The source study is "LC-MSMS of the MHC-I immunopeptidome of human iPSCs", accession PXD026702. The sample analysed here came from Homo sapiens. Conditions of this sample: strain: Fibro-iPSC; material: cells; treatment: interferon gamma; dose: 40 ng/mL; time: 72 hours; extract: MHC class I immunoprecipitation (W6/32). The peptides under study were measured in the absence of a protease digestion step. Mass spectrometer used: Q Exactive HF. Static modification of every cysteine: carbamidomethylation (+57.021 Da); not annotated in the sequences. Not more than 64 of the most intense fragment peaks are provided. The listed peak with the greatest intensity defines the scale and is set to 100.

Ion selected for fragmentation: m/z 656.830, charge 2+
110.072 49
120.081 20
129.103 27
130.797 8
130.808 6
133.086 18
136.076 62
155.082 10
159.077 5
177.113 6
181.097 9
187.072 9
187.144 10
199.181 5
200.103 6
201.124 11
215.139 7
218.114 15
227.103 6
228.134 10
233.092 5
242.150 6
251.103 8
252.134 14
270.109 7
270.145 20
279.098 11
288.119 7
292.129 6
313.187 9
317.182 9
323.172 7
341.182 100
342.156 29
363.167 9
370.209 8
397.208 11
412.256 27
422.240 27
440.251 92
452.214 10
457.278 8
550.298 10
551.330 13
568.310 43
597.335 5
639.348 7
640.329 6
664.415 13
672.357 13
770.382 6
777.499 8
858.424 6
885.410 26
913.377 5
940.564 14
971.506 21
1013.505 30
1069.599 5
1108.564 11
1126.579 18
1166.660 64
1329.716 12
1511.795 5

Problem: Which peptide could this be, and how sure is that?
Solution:
1. DALKDSDLLHW: 99%

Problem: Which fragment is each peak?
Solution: {"110.072": "imm(H)", "159.077": "a2+", "187.072": "b2+", "342.156": "y2+", "770.382": "y6+", "858.424": "b8+", "885.410": "y7+", "971.506": "b9+", "1013.505": "y8+", "1108.564": "b10+"}